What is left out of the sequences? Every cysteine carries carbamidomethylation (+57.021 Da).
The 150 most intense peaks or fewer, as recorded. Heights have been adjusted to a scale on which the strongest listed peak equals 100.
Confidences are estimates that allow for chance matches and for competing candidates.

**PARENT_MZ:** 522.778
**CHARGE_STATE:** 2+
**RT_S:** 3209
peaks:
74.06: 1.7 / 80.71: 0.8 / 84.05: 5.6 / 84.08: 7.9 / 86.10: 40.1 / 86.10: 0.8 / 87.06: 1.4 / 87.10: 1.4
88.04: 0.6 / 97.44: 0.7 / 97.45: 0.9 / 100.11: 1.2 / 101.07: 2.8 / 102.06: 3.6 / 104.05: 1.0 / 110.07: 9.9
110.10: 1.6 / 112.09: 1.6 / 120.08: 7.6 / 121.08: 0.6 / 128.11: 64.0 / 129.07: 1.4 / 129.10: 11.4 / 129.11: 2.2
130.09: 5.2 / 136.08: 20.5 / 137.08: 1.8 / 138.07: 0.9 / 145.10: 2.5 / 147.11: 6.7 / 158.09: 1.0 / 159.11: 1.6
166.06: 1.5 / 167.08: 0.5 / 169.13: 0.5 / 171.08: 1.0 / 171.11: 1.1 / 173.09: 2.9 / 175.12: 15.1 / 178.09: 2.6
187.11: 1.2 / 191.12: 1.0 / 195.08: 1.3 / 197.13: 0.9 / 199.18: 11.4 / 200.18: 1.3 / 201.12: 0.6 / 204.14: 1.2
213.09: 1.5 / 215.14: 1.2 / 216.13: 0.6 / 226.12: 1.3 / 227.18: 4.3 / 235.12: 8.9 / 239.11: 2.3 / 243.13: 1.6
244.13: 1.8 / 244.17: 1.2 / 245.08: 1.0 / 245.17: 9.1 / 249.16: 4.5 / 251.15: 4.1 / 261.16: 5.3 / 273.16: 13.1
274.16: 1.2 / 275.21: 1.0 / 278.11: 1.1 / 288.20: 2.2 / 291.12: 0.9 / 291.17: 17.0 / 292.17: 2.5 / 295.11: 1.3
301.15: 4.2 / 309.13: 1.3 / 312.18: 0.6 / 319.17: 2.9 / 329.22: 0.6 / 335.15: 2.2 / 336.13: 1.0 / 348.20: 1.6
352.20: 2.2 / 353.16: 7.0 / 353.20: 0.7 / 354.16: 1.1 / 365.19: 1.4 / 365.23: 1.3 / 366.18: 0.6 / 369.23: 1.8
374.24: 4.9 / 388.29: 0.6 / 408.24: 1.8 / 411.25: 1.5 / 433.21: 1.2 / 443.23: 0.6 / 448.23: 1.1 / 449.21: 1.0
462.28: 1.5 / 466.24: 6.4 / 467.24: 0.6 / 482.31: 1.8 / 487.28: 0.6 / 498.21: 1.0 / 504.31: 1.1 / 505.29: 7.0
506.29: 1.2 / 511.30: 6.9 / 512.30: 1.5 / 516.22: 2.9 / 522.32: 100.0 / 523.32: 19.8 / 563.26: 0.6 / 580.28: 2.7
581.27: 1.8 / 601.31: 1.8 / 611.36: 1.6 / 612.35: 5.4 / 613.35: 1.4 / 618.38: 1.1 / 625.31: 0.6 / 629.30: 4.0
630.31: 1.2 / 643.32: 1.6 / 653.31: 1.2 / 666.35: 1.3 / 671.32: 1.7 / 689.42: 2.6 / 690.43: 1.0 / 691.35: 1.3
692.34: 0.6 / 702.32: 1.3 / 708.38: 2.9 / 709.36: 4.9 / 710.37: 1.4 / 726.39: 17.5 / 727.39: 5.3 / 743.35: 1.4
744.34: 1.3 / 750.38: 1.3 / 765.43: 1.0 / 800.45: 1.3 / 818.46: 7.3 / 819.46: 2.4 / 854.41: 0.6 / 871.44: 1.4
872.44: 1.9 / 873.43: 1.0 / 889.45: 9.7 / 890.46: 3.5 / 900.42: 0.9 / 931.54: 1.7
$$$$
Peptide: (ac)-LYNTHLNK (likely)
Matched peaks: {"74.06": "immonium T", "84.08": "immonium K-NH3", "86.10": "immonium L/I", "87.06": "immonium N", "87.10": "immonium L/I 13C", "110.07": "immonium H", "128.11": "a1", "129.10": "y1-H2O", "129.11": "a1 13C", "130.09": "y1-NH3", "136.08": "immonium Y", "137.08": "immonium Y 13C", "147.11": "y1", "239.11": "int TH", "244.13": "y2-NH3", "251.15": "int HL", "261.16": "y2", "278.11": "int YN", "291.17": "a2", "292.17": "a2 13C", "301.15": "b2-H2O", "319.17": "b2", "335.15": "int NTH-H2O", "352.20": "int THL", "353.16": "int NTH", "354.16": "int NTH 13C", "365.19": "int HLN", "374.24": "y3", "433.21": "b3", "466.24": "int NTHL", "467.24": "int NTHL 13C", "511.30": "y4", "512.30": "y4 13C", "516.22": "int YNTH", "612.35": "y5", "613.35": "y5 13C", "643.32": "a5", "653.31": "b5-H2O", "671.32": "b5", "708.38": "y6-H2O", "709.36": "y6-NH3", "710.37": "y6-NH3 13C", "726.39": "y6", "727.39": "y6 13C", "871.44": "y7-H2O", "889.45": "y7", "890.46": "y7 13C"}

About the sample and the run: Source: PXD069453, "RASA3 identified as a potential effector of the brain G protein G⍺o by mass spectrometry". The material is from Mus musculus. Sample details: material: whole brain lysate immunoprecipitate; treatment: anti-Gαo IP, GTPγS; dose: 100 µM nucleotide; extract: gel plug in-gel tryptic digest. The digest was prepared with trypsin. Fragment spectra were generated by HCD and measured on Q Exactive Plus.